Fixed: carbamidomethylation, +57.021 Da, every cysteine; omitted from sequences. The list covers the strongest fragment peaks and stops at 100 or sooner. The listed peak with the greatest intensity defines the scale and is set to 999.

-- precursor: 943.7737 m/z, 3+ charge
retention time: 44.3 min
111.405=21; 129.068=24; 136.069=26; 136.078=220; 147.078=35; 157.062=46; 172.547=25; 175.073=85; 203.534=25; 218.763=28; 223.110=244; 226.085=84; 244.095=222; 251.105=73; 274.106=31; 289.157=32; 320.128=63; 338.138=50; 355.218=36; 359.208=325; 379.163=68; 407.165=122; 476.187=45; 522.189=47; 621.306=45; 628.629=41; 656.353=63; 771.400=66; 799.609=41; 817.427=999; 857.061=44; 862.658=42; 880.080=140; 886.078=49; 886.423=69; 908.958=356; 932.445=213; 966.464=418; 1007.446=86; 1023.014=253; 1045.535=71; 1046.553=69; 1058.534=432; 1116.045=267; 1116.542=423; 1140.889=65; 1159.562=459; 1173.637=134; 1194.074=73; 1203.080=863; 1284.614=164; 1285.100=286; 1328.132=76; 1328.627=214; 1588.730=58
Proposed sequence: SSSYSSDALDFETEHKLDPVFDSPR
Match probability: 99%
Mods: none
Theoretical neutral mass: 2828.2777 Da
Precursor error: +7.6 ppm
Intensity explained: 79%
Protein: SUN domain-containing protein 1 (SUN1, O94901)
Taxon: Homo sapiens
Stretches of unproven order: F11-H15, L17-D18, P19-V20, F21-D22, S23-R25
Peak identities:
y(7)+	817.427
y(21)++	1203.080
y(20)++	1159.562
y(18)++	1058.534
y(19)++ isotope	1116.542
y(16)++	966.464
y(15)++	908.958
y(3)+	359.208
y(19)++	1116.045
y(17)++	1023.014
internal-SY-CO	223.110
b(3)-H2O+	244.095
immonium Y	136.078
y(23)++ isotope	1328.627
y(22)++	1284.614
y(10)+	1173.637
b(4)-H2O+	407.165
b(2)+	175.073
y(23)++	1328.132
y(21)-H2O++	1194.074
internal-SY	251.105
y(9)+	1045.535
internal-SSY-H2O	320.128
internal-SSY	338.138
b(2)-H2O+	157.062
y(5)+	621.306
a(2)+	147.078
internal-SDA	274.106

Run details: Material from Homo sapiens was analysed. MS/MS fragmentation: HCD.